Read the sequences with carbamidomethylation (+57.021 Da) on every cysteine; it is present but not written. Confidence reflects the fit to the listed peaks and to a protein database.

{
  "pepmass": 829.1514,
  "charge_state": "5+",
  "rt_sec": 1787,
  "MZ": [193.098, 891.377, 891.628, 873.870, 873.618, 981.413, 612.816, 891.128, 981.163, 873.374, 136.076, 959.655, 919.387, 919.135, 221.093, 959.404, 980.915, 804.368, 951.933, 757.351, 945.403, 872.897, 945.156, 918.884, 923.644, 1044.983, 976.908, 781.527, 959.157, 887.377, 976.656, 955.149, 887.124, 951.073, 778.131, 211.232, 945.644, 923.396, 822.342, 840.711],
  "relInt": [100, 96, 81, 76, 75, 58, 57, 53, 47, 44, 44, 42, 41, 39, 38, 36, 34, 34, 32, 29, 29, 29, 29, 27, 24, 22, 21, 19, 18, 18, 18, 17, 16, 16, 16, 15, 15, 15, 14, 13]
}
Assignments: 136.076 -> imm(Y), 193.098 -> a2, 221.093 -> b2, 804.368 -> y15++, 840.711 -> y24+++, 872.897 -> y16++, 951.073 -> y27+++, 951.933 -> y18++, 1044.983 -> y20++
Candidates, best first:
#1 GYSGSQASDNEGHSEDSDTQSVSAHGQAGSHQQSHQESAR as its M+1 isotope - 0.60

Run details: Origin (species): Homo sapiens. The proteins had been digested by trypsin. Ions fragmented via HCD.